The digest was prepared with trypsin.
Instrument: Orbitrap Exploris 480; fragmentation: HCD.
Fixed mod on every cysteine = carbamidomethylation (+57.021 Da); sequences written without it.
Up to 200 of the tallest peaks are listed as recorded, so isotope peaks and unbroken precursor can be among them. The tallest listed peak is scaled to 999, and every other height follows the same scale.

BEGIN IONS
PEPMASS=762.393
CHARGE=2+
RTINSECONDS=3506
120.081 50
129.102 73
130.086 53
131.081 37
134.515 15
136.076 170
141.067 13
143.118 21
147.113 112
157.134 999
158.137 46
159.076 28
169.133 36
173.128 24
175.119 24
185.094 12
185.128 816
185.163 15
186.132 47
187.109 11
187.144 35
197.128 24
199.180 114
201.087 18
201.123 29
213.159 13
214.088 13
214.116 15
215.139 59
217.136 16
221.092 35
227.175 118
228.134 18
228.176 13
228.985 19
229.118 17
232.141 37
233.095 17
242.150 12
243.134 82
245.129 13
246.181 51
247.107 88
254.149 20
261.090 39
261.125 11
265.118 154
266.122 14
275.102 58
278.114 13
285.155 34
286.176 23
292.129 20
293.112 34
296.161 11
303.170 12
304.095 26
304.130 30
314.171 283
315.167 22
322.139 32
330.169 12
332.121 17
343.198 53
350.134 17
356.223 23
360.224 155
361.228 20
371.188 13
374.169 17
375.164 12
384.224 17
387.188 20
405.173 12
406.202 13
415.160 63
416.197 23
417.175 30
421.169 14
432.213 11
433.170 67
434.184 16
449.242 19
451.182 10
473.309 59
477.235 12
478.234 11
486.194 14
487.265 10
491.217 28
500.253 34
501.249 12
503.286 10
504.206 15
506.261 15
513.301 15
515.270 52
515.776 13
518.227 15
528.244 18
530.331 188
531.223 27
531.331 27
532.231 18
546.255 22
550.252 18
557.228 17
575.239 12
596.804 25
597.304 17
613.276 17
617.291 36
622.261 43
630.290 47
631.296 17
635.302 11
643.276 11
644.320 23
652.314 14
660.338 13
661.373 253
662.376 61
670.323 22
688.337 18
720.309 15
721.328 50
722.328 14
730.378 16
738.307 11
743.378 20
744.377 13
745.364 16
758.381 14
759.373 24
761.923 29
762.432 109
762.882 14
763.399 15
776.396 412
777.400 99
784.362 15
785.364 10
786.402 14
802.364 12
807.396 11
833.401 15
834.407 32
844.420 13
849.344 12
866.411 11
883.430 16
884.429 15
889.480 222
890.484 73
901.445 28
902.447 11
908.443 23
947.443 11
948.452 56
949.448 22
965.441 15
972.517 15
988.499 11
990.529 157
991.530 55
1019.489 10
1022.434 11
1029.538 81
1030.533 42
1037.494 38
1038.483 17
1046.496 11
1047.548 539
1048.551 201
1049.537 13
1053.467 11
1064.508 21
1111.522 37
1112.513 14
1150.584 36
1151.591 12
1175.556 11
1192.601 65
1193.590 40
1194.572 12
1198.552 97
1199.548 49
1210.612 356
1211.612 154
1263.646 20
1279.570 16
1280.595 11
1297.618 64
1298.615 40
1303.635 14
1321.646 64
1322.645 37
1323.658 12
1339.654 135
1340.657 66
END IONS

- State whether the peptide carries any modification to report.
  No, there is none to report.

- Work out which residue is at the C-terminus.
  K (lysine).

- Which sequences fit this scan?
  ALEYGTIDMGLNVK (almost certain, 99%)

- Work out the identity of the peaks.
  a2 157.134; b2 185.128; y10 1047.548; y7 776.396; y11 1210.612; b3 314.171; y6 661.373; y8 889.480; y10 isotope 1048.551; y5 530.331; immonium Y 136.076; y9 990.529; y3 360.224; y11 isotope 1211.612; EY-CO internal 265.118; y12 1339.654; y1 147.113; y7 isotope 777.400; LE internal 243.134; y10-H2O 1029.538; y1-H2O 129.102; y8 isotope 890.484; y12 isotope 1340.657; y11-H2O 1192.601; y12-H2O 1321.646; y6 isotope 662.376; TI internal 215.139; y4 473.309; EY-H2O internal 275.102; y9 isotope 991.530; y3-NH3 343.198; y1-NH3 130.086; y10-H2O²⁺ 515.270; y2 246.181; b2 isotope 186.132; a2 isotope 158.137; y10-H2O isotope 1030.533; GT-CO internal 131.081; y12-H2O isotope 1322.645; b6-H2O 617.291; TI-CO internal 187.144; YG internal 221.092; GLN internal 285.155; EY internal 293.112; YGT internal 322.139; YGT-H2O internal 304.130; ID-CO internal 201.123; GT internal 159.076; y5 isotope 531.331; DMG internal 304.095; y11-H2O²⁺ 596.804; TI-H2O internal 197.128; y7-NH3 759.373; a3 286.176; MGLN internal 416.197; y3 isotope 361.228; GTID internal 387.188; a4 449.242; LN internal 228.134; ID internal 229.118; EYG-H2O internal 332.121; GLNV internal 384.224; EYG internal 350.134; y11-H2O²⁺ isotope 597.304; b7-H2O 730.378; y9-H2O 972.517; y5-NH3 513.301; NV internal 214.116; y7-H2O 758.381; EY-CO internal isotope 266.122; GT-H2O internal 141.067; y10-H2O²⁺ isotope 515.776; y12-H2O 2nd isotope 1323.658; b4 477.235; b6 635.302; b3-H2O 296.161; EYGT internal 451.182

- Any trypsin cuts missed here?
  Count: 0.